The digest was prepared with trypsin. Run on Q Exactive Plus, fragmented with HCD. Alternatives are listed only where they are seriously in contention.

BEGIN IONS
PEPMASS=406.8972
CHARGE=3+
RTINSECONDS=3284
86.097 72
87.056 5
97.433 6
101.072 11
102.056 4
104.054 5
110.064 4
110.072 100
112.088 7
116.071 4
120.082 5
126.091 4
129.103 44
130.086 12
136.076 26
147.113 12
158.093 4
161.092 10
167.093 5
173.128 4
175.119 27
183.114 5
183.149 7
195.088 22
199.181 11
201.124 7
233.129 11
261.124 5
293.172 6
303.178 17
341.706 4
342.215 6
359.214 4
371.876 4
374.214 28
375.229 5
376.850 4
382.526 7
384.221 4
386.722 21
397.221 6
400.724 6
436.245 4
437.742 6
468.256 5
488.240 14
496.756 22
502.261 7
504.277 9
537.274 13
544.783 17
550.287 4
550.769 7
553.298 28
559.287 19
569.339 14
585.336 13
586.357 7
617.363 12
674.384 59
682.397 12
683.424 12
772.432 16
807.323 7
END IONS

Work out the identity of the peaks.
y1 = 175.119; y2 = 303.178; y3 = 374.214; y4 = 537.274; y8²⁺ = 496.756; y9²⁺ = 553.298; b6 = 682.397; b6²⁺ = 341.706; y1-NH3 = 158.093; y8-NH3²⁺ = 488.240; y9-NH3²⁺ = 544.783; a2 = 199.181; imm L/I = 86.097; imm N = 87.056; imm Q = 101.072; imm R-NH3 = 112.088; imm Y = 136.076

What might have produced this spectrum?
{"LLRQGNYAQR": "confident, 99%"}

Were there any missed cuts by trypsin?
1 (after R3).